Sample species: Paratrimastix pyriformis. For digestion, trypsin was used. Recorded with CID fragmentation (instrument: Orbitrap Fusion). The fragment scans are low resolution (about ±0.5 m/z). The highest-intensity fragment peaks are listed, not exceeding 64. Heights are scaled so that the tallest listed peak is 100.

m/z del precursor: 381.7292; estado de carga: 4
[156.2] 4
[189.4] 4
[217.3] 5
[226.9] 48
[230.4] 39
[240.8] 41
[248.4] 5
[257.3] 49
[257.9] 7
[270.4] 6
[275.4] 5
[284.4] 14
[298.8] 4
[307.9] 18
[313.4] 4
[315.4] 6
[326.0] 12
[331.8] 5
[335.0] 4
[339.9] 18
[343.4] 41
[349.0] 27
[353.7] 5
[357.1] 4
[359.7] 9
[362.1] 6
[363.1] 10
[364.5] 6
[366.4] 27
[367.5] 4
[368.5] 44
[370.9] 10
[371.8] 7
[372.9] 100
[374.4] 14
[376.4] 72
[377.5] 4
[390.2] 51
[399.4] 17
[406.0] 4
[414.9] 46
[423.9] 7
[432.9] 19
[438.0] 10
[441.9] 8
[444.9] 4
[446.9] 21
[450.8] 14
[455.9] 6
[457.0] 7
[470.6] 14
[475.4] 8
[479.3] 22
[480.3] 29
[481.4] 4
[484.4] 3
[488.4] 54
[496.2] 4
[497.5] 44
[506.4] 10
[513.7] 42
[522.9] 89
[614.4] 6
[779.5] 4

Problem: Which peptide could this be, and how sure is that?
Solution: [TMT6plex]-LHSETITHK[TMT6plex]
How sure: 99%

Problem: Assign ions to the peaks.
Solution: 240.8 [b2++] | 257.3 [y2++] | 284.4 [b3++] | 307.9 [y3++] | 315.4 [a1] | 339.9 [b4-H2O++] | 343.4 [b1] | 349.0 [b4++] | 364.5 [y4++] | 376.4 [y1] | 399.4 [b5++] | 414.9 [y5++] | 446.9 [b6-H2O++] | 455.9 [b6++] | 470.6 [y6-H2O++] | 479.3 [y6++] | 480.3 [b2] | 481.4 [b2 iso1] | 497.5 [b7-H2O++] | 506.4 [b7++] | 513.7 [y2] | 522.9 [y7++] | 614.4 [y3]